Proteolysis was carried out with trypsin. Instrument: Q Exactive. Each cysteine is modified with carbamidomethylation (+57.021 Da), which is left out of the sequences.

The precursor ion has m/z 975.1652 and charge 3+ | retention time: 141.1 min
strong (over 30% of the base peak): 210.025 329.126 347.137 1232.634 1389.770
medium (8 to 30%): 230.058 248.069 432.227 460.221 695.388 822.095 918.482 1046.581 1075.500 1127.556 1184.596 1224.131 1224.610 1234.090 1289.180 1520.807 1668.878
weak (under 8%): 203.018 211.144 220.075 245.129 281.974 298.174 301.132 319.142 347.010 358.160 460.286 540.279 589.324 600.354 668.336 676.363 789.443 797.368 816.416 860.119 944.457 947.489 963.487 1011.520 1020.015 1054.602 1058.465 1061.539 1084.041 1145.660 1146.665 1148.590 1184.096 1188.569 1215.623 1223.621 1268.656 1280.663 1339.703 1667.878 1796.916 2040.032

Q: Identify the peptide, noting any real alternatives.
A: CSVLPLSQNQEFMPFVKELSEALTR
Match probability: 99%

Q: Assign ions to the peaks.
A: 211.144 int(LP); 220.075 a2+; 230.058 b2-H2O+; 245.129 int(PF); 248.069 b2+; 298.174 int(PLS); 319.142 a3+; 329.126 b3-H2O+; 347.137 b3+; 432.227 a4+; 460.221 b4+; 460.286 y4+; 540.279 int(PLSQN); 589.324 y5+; 668.336 int(PLSQNQ); 676.363 y6+; 695.388 y12++; 789.443 y7+; 918.482 y8+; 1020.015 y17++; 1046.581 y9+; 1084.041 y18++; 1127.556 b10+; 1145.660 y10+; 1146.665 y10+ isotope; 1184.096 y20++; 1223.621 y21-H2O++; 1224.131 y21-H2O++ isotope; 1232.634 y21++; 1280.663 y22-NH3++; 1289.180 y22++; 1389.770 y12+; 1520.807 y13+; 1667.878 y14+; 1668.878 y14+ isotope; 1796.916 y15+

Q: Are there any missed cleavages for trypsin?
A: No cut occurred after K17, so the count is 1.